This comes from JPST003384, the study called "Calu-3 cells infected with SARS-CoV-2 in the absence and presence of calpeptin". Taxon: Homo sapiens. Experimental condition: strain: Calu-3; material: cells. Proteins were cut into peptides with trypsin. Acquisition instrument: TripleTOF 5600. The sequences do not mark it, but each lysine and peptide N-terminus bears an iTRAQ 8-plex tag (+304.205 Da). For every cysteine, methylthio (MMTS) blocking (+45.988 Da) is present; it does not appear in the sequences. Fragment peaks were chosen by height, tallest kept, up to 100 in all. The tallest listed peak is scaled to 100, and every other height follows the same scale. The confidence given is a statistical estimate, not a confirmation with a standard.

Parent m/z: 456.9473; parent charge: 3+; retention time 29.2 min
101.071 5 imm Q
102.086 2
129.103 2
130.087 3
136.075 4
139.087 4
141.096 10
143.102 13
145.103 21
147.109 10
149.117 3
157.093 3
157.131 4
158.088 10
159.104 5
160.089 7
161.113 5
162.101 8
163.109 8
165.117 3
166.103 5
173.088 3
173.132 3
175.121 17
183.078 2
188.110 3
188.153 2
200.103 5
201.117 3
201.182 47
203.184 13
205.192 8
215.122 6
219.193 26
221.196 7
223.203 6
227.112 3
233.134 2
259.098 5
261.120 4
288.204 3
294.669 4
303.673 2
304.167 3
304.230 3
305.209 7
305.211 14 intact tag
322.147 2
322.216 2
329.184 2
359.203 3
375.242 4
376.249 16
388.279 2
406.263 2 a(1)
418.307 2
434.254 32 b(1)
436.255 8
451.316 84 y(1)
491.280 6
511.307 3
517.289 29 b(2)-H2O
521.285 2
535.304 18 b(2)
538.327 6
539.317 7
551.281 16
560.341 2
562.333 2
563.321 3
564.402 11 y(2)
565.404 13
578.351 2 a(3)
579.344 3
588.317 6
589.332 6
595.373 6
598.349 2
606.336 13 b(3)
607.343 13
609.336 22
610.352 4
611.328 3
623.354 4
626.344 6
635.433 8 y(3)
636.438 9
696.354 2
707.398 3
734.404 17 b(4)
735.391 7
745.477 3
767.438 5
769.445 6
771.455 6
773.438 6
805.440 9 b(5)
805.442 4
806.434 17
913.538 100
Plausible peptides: {"ETAQAIK": 0.75, "ETAQALK": 0.20}
Precursor neutral mass: 1367.820 Da